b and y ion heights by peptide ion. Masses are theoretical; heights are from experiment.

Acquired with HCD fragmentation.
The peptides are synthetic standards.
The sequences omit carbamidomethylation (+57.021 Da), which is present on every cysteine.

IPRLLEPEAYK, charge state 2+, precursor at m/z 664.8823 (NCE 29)
147.113 / 687 <y(1)+>,
211.144 / 22 <b(2)+>,
310.176 / 723 <y(2)+>,
361.732 / 16 <b(6)++>,
367.245 / 69 <b(3)+>,
381.213 / 440 <y(3)+>,
410.258 / 27 <b(7)++>,
474.779 / 170 <b(8)++>,
510.298 / 229 <b(9)++>,
559.814 / 84 <y(9)++>,
591.830 / 74 <b(10)++>,
593.413 / 100 <b(5)+>,
607.309 / 636 <y(5)+>,
608.340 / 340 <y(10)++>,
722.456 / 905 <b(6)+>,
736.351 / 60 <y(6)+>,
819.509 / 25 <b(7)+>,
849.435 / 22 <y(7)+>,
948.551 / 691 <b(8)+>,
962.519 / 62 <y(8)+>,
1019.588 / 999 <b(9)+>,
1182.652 / 584 <b(10)+>,
1215.673 / 32 <y(10)+>

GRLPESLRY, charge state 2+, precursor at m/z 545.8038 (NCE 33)
182.081 / 201 <y(1)+>,
214.130 / 389 <b(2)+>,
320.674 / 33 <b(6)++>,
327.214 / 167 <b(3)+>,
338.182 / 54 <y(2)+>,
377.216 / 23 <b(7)++>,
382.701 / 347 <y(6)++>,
424.267 / 16 <b(4)+>,
439.243 / 93 <y(7)++>,
451.266 / 42 <y(3)+>,
455.267 / 554 <b(8)++>,
517.293 / 63 <y(8)++>,
538.298 / 371 <y(4)+>,
553.309 / 402 <b(5)+>,
640.341 / 286 <b(6)+>,
667.341 / 121 <y(5)+>,
753.425 / 258 <b(7)+>,
764.394 / 999 <y(6)+>,
877.478 / 420 <y(7)+>

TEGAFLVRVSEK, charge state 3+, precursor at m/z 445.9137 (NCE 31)
147.113 / 229 <y(1)+>,
231.098 / 193 <b(2)+>,
288.119 / 15 <b(3)+>,
359.216 / 29 <y(6)++>,
363.187 / 53 <y(3)+>,
415.758 / 108 <y(7)++>,
462.256 / 43 <y(4)+>,
489.293 / 306 <y(8)++>,
524.811 / 113 <y(9)++>,
553.322 / 999 <y(10)++>,
617.843 / 214 <y(11)++>,
618.357 / 225 <y(5)+>,
717.425 / 183 <y(6)+>,
830.509 / 198 <y(7)+>,
977.578 / 79 <y(8)+>

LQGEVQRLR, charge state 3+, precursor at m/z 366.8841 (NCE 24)
175.119 / 62 <y(1)+>,
242.150 / 56 <b(2)+>,
286.685 / 18 <y(4)++>,
288.203 / 75 <y(2)+>,
336.219 / 62 <y(5)++>,
400.741 / 20 <y(6)++>,
429.251 / 999 <y(7)++>,
444.304 / 3 <y(3)+>,
493.281 / 615 <y(8)++>,
572.363 / 4 <y(4)+>,
671.431 / 3 <y(5)+>,
811.442 / 9 <b(7)+>

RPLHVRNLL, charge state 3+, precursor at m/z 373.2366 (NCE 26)
132.102 / 517 <y(1)+>,
252.656 / 403 <b(4)++>,
254.161 / 143 <b(2)+>,
367.245 / 539 <b(3)+>,
376.232 / 205 <y(6)++>,
380.240 / 78 <b(6)++>,
437.262 / 999 <b(7)++>,
493.804 / 556 <b(8)++>,
504.304 / 251 <b(4)+>,
515.330 / 315 <y(4)+>,
614.398 / 794 <y(5)+>,
751.457 / 70 <y(6)+>

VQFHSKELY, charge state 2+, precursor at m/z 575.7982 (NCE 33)
182.081 / 583 <y(1)+>,
228.134 / 999 <b(2)+>,
295.165 / 274 <y(2)+>,
375.203 / 97 <b(3)+>,
388.701 / 170 <y(6)++>,
428.719 / 186 <b(7)++>,
462.235 / 222 <y(7)++>,
485.261 / 319 <b(8)++>,
512.262 / 165 <b(4)+>,
526.264 / 115 <y(8)++>,
552.303 / 168 <y(4)+>,
599.294 / 107 <b(5)+>,
639.335 / 420 <y(5)+>,
727.389 / 169 <b(6)+>,
776.394 / 500 <y(6)+>,
856.431 / 377 <b(7)+>,
923.462 / 644 <y(7)+>,
969.515 / 171 <b(8)+>

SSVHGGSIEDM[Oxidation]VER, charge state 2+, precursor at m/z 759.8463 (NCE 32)
175.071 / 57 <b(2)+>,
175.119 / 145 <y(1)+>,
403.230 / 28 <y(3)+>,
411.199 / 345 <b(4)+>,
468.220 / 123 <b(5)+>,
525.242 / 68 <b(6)+>,
550.265 / 91 <y(4)+>,
612.274 / 52 <b(7)+>,
623.280 / 999 <y(11)++>,
665.292 / 68 <y(5)+>,
672.814 / 108 <y(12)++>,
716.330 / 34 <y(13)++>,
725.358 / 23 <b(8)+>,
794.335 / 82 <y(6)+>,
854.400 / 36 <b(9)+>,
907.419 / 53 <y(7)+>,
969.427 / 85 <b(10)+>,
994.451 / 70 <y(8)+>,
1051.472 / 229 <y(9)+>,
1108.494 / 711 <y(10)+>,
1245.553 / 110 <y(11)+>